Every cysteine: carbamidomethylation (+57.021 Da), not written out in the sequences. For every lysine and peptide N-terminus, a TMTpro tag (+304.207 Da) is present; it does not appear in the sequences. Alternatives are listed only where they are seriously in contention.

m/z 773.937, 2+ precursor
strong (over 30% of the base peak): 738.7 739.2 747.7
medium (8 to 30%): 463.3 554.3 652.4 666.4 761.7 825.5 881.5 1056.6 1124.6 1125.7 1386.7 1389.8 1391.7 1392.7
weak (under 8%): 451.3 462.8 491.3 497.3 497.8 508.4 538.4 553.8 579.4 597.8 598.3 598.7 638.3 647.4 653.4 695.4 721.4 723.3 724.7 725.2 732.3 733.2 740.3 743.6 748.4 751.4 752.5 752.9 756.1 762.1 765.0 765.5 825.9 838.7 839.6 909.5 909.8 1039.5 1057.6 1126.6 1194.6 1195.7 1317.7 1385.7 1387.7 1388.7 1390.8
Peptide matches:
1. WFGWSAGK 0.90
Modifications: only the fixed ones
Chemical formula: C63[13C]14H109N13[15N]4O16
Theoretical neutral mass: 1545.8589 Da
Intensity explained: 13%
Bonds covered: 7 of 7
Stretches of unproven order: none
Peak assignments: y1 +K = 451.3, y2 +G = 508.4, y3 +A = 579.4, y4 +S = 666.4, y6 +GW = 909.5, y7 +F = 1056.6, b2 +WF = 638.3, b3 +G = 695.4, b4 +W = 881.5, a1 = 463.3, parent-H2O^2 = 765.0, y7 iso1 = 1057.6

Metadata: Species sampled: Streptomyces formicae. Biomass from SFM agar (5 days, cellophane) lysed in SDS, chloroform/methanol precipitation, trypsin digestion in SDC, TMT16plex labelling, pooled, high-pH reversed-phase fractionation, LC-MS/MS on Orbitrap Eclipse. Protein cleavage by trypsin. Acquisition details: instrument Orbitrap Eclipse, fragmentation CID. Expect fragment mass errors of up to 0.5 m/z.